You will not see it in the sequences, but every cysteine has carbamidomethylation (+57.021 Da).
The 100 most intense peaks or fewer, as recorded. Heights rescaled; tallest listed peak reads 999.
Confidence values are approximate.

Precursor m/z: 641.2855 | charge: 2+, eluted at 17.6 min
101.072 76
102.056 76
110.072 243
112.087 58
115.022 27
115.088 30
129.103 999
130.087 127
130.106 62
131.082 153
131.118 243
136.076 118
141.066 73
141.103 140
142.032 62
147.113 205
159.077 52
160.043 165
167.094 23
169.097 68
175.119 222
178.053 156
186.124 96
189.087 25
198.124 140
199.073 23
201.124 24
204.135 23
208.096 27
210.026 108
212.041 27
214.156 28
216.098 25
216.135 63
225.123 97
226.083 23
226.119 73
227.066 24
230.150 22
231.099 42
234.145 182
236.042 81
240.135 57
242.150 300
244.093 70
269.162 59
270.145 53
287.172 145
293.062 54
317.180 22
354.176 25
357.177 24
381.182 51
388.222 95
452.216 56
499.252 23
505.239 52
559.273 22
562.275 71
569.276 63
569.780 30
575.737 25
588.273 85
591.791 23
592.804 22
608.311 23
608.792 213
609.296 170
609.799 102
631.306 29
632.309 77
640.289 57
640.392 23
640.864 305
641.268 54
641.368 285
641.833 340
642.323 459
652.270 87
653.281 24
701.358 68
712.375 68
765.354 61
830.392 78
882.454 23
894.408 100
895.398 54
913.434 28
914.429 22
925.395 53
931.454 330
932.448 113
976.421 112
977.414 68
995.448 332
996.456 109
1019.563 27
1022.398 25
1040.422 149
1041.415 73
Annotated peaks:
- y1-18, 129.103
- b2, 242.150
- y1, 147.113
- y2, 234.145
- y9, 1040.422
- y1-17, 130.087
- y9-64, 976.421
- b2-17, 225.123
- y4-64, 388.222
- imm. Q, 101.072
- imm. E, 102.056
- y2-18, 216.135
- y1-18 13C, 130.106
- y4, 452.216
- y8, 925.395
- y3, 381.182
- y6-64, 631.306
- a2, 214.156
- y10-18^2, 575.737
- b3, 357.177
- y3-64, 317.180
Potential peptides:
  LQDTENEAM(+15.99)SK (confidence 0.99)
Formula: C50H84N14O23S
Calculated monoisotopic mass: 1280.5554 Da
Precursor mass error: +0.8 ppm
Share of listed intensity explained: 28%
Bond coverage: 6 of 10
Residues whose order the peaks leave open: L1-Q2, T4-E7

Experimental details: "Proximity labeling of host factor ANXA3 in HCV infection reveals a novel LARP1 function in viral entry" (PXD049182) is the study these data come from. The study looks for host proteins near annexin A3 (ANXA3) in hepatitis C virus-infected hepatoma cells, using BioID2 proximity labeling with SILAC quantification. ANXA3-BioID2 or BioID2-only cells, HCV-infected or uninfected, were biotin-labeled. Sample conditions: organism: Homo sapiens; hepatitis C virus; strain: Huh7.5; material: cell lysate streptavidin pull-down; extract: biotinylated proteins, streptavidin enrichment, in-gel trypsin digest. Digestion of the proteins employed trypsin. Acquisition: HCD on Q Exactive.